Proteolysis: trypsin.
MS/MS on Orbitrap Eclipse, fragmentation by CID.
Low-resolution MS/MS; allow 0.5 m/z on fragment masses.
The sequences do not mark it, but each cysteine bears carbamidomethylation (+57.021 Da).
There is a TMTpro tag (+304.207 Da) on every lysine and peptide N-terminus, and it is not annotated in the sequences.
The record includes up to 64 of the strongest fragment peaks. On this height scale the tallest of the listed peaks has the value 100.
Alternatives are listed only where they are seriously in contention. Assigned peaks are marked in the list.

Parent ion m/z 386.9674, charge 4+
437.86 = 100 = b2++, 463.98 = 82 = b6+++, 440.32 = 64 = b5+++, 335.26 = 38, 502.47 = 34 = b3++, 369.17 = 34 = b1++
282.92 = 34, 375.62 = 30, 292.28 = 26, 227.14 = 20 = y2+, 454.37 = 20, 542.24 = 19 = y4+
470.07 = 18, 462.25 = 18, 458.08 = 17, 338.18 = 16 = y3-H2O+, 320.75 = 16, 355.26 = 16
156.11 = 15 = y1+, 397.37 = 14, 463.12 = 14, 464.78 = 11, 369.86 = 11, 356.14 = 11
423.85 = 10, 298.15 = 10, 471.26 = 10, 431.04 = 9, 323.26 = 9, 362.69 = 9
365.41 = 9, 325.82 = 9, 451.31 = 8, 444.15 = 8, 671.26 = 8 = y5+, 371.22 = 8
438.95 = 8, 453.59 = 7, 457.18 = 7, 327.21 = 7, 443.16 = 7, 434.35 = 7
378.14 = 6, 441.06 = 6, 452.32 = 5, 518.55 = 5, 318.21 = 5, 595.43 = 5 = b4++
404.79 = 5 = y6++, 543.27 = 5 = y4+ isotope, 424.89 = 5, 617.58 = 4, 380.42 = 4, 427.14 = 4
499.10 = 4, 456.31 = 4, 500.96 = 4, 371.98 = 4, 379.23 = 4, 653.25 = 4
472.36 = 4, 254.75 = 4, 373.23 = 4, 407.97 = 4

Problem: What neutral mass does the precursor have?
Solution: 1543.840 Da; that is (m/z − 1.00728) times 4.

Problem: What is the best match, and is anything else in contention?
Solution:
1) KHEWEAH (99%)

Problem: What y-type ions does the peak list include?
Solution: y1, y2, y4, y5 and y6.

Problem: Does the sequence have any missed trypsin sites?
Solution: The chain stayed uncut after K1, which makes 1.

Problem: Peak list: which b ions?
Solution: b1, b2, b3, b4, b5 and b6.